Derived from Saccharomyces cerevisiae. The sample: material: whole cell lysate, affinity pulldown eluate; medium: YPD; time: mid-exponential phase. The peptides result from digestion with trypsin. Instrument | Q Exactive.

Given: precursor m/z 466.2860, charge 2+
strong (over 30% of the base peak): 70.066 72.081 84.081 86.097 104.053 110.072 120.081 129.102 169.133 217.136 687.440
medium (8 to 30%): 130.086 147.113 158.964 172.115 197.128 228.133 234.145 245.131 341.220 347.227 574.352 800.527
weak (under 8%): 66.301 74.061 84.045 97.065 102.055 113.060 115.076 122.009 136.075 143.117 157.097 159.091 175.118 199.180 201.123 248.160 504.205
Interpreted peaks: 217.14 a2, 86.10 imm L/I, 104.05 imm M, 687.44 y6, 129.10 y1-H2O, 84.08 imm K-NH3, 341.22 internal LLN, 147.11 y1, 130.09 y1-NH3, 574.35 y5, 245.13 b2, 228.13 internal LN, 347.23 y3, 234.15 y2, 800.53 y7, 201.12 internal LS
Putative peptide: MLLNILSK (high)
Modifications: none
Calculated monoisotopic mass: 930.5572 Da
Matched intensity: 56%
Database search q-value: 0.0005
Residues the ladder does not order: N4-I5